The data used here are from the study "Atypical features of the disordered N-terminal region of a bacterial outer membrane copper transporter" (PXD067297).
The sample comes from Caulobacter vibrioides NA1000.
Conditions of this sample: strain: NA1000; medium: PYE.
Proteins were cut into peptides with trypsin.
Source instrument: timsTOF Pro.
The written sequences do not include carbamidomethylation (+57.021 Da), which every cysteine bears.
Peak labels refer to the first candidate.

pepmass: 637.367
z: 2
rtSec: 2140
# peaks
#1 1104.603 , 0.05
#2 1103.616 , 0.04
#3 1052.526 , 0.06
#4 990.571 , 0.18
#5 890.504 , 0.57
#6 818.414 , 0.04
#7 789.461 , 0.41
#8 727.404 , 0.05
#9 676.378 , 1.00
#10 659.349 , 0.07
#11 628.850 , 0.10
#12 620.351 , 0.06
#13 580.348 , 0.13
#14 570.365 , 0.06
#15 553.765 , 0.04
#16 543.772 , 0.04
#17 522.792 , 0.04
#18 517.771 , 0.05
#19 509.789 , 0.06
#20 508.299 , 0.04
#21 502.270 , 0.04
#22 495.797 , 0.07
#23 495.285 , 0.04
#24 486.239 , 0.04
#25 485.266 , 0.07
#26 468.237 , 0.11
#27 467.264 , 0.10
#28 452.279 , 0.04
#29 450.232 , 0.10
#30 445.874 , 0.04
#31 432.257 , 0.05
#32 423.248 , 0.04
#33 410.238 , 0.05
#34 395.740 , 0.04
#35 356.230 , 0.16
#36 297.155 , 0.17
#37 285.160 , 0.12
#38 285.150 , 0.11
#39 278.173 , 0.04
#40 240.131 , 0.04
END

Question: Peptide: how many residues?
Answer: Number of residues: 11.

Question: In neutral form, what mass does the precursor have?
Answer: Using (m/z − 1.00728) × 2, the mass is 1272.719 Da.

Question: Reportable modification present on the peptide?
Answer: No modifications to list.

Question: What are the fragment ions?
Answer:
  432.257 y3 +KER
  676.378 y5 +PF
  789.461 y6 +I
  890.504 y7 +T
  495.285 y8++ +V
  1103.616 y9 +N
  285.160 b3 +GLN
  485.266 b5 +VT
  659.349 y5-NH3
  467.264 b5-H2O
  468.237 b5-NH3
  580.348 b6-H2O
  628.850 precursor-NH3++

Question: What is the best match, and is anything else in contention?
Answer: GLNVTIPFKER (firm, 99%)

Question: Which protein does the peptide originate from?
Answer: Shikimate dehydrogenase (NADP(+)) (aroE, B8GWW0), residues 65 to 75.